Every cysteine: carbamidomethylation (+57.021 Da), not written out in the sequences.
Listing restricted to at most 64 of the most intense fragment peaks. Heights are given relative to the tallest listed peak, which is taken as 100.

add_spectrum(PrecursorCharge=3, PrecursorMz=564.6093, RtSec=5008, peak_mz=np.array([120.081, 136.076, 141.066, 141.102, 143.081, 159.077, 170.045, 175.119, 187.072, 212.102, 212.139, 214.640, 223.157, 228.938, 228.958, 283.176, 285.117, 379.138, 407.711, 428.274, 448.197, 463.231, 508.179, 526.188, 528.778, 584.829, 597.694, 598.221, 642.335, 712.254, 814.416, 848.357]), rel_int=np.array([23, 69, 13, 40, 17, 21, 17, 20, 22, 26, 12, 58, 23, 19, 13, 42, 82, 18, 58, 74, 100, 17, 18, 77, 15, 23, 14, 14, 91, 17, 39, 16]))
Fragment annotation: 175.12 [y1]; 428.27 [y3]; 214.64 [y3++]; 814.42 [y7]; 407.71 [y7++]; 584.83 [y10++]; 642.34 [y11++]; 143.08 [b2]; 463.23 [y8-NH3++]; 212.10 [b3-H3PO4]
ID: AAS(+79.97)VDLLQPSSDPRR
Estimated confidence: 0.99
Modified residues: phosphorylation on S3 | Formula: C67H115N22O27P | Theoretical neutral mass: 1690.8040 Da | Error: +1.2 ppm | Backbone bonds with an ion: 6 of 14 | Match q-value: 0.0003 | Neutral mass: 1690.806 Da | Residues the ladder does not order: S3-V4, L6-Q8, P9-D12, P13-R14

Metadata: Sample: Caenorhabditis elegans. Digestion of the proteins employed trypsin. MS2 spectra: HCD, acquired on Q Exactive HF.